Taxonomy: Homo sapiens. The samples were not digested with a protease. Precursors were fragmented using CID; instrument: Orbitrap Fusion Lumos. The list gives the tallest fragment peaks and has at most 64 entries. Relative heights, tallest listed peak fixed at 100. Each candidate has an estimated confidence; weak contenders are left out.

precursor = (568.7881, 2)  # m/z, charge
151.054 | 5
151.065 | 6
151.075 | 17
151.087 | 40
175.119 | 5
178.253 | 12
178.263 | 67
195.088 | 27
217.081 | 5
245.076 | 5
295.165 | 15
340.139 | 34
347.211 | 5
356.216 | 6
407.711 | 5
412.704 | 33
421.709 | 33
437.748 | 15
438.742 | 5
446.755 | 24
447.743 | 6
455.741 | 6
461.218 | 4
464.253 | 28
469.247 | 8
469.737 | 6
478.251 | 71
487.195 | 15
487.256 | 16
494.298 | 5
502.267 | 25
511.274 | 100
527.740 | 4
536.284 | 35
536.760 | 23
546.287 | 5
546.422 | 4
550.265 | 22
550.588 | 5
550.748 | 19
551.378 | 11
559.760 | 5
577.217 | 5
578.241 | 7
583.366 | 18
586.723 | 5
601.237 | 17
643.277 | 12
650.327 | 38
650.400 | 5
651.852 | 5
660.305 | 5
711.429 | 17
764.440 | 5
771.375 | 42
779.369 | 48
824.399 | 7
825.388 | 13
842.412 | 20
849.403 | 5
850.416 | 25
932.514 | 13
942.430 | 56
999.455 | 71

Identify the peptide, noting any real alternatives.
DEQNRKALY, near certain

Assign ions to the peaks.
a2 = 217.081, b2 = 245.076, y2 = 295.165, b7-H2O^2 = 412.704, b7^2 = 421.709, y7^2 = 446.755, b8-H2O^2 = 469.247, b8-NH3^2 = 469.737, b8^2 = 478.251, y4 = 494.298, y8-H2O^2 = 502.267, y8^2 = 511.274, b5 = 643.277, y5 = 650.400, y6 = 764.440, b6 = 771.375, b7-H2O = 824.399, b7-NH3 = 825.388, b7 = 842.412

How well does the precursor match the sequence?
A theoretical m/z of 568.7884 puts the error at -0.5 ppm.